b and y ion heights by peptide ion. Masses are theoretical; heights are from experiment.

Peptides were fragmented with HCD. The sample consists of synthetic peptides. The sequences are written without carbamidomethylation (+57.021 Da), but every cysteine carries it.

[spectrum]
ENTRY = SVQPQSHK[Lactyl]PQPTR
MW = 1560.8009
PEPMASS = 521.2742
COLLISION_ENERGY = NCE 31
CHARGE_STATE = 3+
ProductMz,Intensity,Ion
175.119,0.263,y1
187.108,0.382,b2
276.167,0.021,y2
299.669,0.067,y5^2+
315.166,0.120,b3
373.219,0.281,y3
399.727,0.006,y6^2+
468.257,0.063,y7^2+
501.278,0.017,y4
511.773,0.138,y8^2+
540.278,0.007,b5
575.802,0.109,y9^2+
598.331,0.459,y5
624.328,1.000,y10^2+
627.310,0.085,b6
688.357,0.062,y11^2+
798.447,0.128,y6
935.506,0.078,y7
1022.538,0.122,y8
1150.596,0.014,y9

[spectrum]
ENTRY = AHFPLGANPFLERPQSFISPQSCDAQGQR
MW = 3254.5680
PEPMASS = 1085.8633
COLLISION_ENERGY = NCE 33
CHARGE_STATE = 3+
ProductMz,Intensity,Ion
175.119,0.079,y1
209.103,1.000,b2
356.172,0.846,b3
360.199,0.030,y3
559.295,0.343,y5
921.384,0.044,y8
981.466,0.048,y17^2+
1146.496,0.078,y10
1224.590,0.265,y21^2+
1233.528,0.065,y11
1281.611,0.107,y22^2+
1345.641,0.194,y24^2+
1346.612,0.162,y12
1402.183,0.073,y25^2+
1450.709,0.950,y26^2+
1524.243,0.268,y27^2+
1805.823,0.041,y16

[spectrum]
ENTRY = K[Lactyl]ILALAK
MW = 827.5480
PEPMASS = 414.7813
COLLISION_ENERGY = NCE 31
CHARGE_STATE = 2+
ProductMz,Intensity,Ion
147.113,0.973,y1
218.150,0.240,y2
314.207,0.522,b2
331.234,0.100,y3
402.271,0.207,y4
427.292,0.166,b3
498.329,0.165,b4
515.355,1.000,y5
611.413,0.031,b5
628.439,0.188,y6
682.450,0.015,b6

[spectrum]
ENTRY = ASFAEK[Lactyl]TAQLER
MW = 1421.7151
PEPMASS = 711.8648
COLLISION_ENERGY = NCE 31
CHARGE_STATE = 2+
ProductMz,Intensity,Ion
159.076,0.119,b2
175.119,1.000,y1
304.162,0.070,y2
306.145,0.184,b3
417.246,0.100,y3
459.256,0.301,y7^2+
506.225,0.020,b5
559.296,0.045,y9^2+
616.341,0.198,y5
676.346,0.017,y11^2+
706.341,0.114,b6
717.389,0.374,y6
807.388,0.041,b7
878.425,0.009,b8
917.505,0.137,y7
1046.548,0.154,y8
1117.585,0.217,y9

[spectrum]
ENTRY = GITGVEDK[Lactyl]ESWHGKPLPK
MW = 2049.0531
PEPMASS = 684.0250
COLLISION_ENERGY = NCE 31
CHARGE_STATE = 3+
ProductMz,Intensity,Ion
147.113,0.128,y1
171.113,0.864,b2
244.166,1.000,y2
272.160,0.250,b3
329.182,0.088,b4
357.250,0.091,y3
388.742,0.020,y7^2+
428.250,0.057,b5
454.302,0.311,y4
481.782,0.004,y8^2+
525.298,0.055,y9^2+
582.397,0.049,y5
589.819,0.065,y10^2+
639.419,0.247,y6
689.878,0.226,y11^2+
734.839,0.004,b13^2+
747.391,0.318,y12^2+
776.478,0.165,y7
798.886,0.054,b14^2+
811.912,0.890,y13^2+
847.413,0.134,b15^2+
861.446,0.194,y14^2+
889.957,0.485,y15^2+
903.955,0.002,b16^2+
940.481,0.446,y16^2+
952.481,0.004,b17^2+
962.557,0.040,y8
1049.589,0.094,y9
1088.511,0.003,b10
1178.632,0.040,y10
1378.748,0.019,y11
1493.775,0.034,y12
1622.817,0.002,y13

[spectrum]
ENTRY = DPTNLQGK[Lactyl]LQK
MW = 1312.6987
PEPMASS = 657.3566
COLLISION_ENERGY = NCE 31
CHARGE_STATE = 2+
ProductMz,Intensity,Ion
147.113,0.772,y1
213.087,0.681,b2
275.171,0.329,y2
314.135,0.769,b3
387.229,0.104,y6^2+
388.255,0.370,y3
428.178,0.562,b4
500.793,0.015,y8^2+
541.262,0.395,b5
588.372,0.069,y4
599.843,0.151,y10^2+
645.393,1.000,y5
669.320,0.138,b6
726.342,0.063,b7
773.452,0.897,y6
886.536,0.447,y7
1000.579,0.773,y8
1039.542,0.036,b9
1101.626,0.387,y9
1167.600,0.025,b10

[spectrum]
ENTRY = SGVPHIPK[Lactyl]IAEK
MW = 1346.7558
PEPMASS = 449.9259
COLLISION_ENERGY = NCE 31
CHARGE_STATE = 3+
ProductMz,Intensity,Ion
145.061,0.402,b2
147.113,0.832,y1
244.129,0.183,b3
276.155,0.183,y2
341.182,0.061,b4
347.193,0.254,y3
379.226,0.101,y6^2+
460.277,0.087,y4
478.241,0.131,b5
501.293,0.017,b9^2+
504.298,0.378,y8^2+
552.824,0.539,y9^2+
591.325,0.052,b6
630.869,0.108,y11^2+
660.393,0.053,y5
688.378,0.026,b7
757.445,1.000,y6
870.529,0.210,y7
1001.578,0.004,b9
1007.588,0.073,y8
1104.641,0.012,y9